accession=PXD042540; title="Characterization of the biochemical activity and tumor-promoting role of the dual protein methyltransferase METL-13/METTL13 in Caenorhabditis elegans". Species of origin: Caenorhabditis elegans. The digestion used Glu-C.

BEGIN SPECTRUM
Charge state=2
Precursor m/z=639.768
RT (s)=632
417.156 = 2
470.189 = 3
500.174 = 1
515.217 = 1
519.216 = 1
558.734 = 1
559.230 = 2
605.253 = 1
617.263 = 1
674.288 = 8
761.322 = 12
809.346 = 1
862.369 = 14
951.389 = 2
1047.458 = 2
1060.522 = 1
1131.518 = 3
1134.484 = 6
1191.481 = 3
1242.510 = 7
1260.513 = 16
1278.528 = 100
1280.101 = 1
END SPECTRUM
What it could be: {"SGSGQTSGFGQHE": "near certain"}
Elemental formula: C51H75N17O22
Monoisotopic mass: 1277.5273 Da
Share of listed intensity explained: 78%
Bond coverage: 7 of 12
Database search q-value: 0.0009
From protein: Hornerin (HRNR, Q86YZ3)
Order not fixed by the main ion series: S1-G2, G4-Q5, G10-E13
What each peak is:
- y10-H2O 2+, 515.217
- y11-H2O 2+, 558.734
- y11-NH3 2+, 559.230
- b7, 605.253
- y5, 617.263
- y6, 674.288
- y7, 761.322
- b9, 809.346
- y8, 862.369
- y10, 1047.458
- y11, 1134.484
- precursor, 1278.528